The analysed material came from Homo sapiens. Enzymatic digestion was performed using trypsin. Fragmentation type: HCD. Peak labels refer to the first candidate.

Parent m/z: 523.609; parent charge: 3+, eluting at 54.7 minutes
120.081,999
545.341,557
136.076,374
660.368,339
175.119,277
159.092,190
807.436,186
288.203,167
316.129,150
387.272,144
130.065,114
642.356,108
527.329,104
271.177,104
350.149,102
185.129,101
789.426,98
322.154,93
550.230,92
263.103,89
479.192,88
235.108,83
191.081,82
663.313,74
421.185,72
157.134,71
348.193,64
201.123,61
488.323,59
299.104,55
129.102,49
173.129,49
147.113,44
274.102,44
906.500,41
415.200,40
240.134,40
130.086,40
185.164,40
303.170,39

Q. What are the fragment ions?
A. 120.081 is imm. F | 545.341 is y5 | 136.076 is imm. Y | 660.368 is y6 | 175.119 is y1 | 159.092 is imm. W | 807.436 is y7 | 288.203 is y2 | 316.129 is internal-WE | 387.272 is y3 | 642.356 is y6-H2O | 527.329 is y5-H2O | 271.177 is y2-NH3 | 350.149 is internal-YW | 185.129 is b2 | 789.426 is y7-H2O | 322.154 is internal-YW-CO | 550.230 is internal-AYWE | 263.103 is internal-FD | 479.192 is internal-YWE | 235.108 is internal-AY | 663.313 is b5 | 421.185 is internal-AYW | 157.134 is a2 | 348.193 is b3 | 201.123 is internal-TV | 488.323 is y4 | 173.129 is internal-TV-CO | 274.102 is internal-DGT | 906.500 is y8 | 415.200 is internal-WEV

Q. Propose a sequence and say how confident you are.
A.
  IAYWEVFDGTVIR: confident